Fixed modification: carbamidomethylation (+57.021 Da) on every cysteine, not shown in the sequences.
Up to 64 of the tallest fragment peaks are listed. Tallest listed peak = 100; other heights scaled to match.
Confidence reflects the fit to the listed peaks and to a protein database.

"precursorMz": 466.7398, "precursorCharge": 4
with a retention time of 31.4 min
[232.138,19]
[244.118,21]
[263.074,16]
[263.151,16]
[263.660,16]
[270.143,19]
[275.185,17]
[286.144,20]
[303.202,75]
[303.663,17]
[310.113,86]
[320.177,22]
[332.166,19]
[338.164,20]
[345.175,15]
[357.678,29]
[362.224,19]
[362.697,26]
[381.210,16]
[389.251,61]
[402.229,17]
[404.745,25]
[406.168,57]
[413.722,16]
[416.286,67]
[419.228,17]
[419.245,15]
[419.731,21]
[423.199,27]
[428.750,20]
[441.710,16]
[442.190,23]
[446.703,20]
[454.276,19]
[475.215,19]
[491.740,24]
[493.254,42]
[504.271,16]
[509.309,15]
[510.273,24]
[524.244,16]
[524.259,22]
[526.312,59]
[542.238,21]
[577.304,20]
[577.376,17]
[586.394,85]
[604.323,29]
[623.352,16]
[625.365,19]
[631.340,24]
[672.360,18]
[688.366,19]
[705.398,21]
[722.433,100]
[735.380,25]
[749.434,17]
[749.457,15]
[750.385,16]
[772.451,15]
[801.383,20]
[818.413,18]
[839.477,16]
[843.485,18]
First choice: GDHLPYGTSVDPVHITR
How sure: fairly confident
Not ruled out: none
Modifications: none | Formula: C82H126N24O26 | Error: +1.4 ppm | Share of listed intensity explained: 24% | Backbone bonds with an ion: 6 of 16 | Protein: 2-isopropylmalate synthase (leuA, B8H607) | Location: 262-278 | Organism: Caulobacter vibrioides | Measured neutral mass: 1862.930 Da | Order not shown by the fragments: G1-H3, P5-V10, P12-V13, I15-R17
Fragment annotation: y4++ (263.660), b3+ (310.113), GTSV internal (345.175), y3+ (389.251), y7++ (419.228), b4+ (423.199), y4+ (526.312), y6-NH3+ (705.398), y6+ (722.433)

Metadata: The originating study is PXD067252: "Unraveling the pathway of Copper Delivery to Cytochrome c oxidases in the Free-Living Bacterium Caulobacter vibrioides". Source organism: Caulobacter vibrioides NA1000. Sample conditions: strain: NA1000; material: whole cells. Digestion was done with trypsin. Spectra were acquired on timsTOF Pro.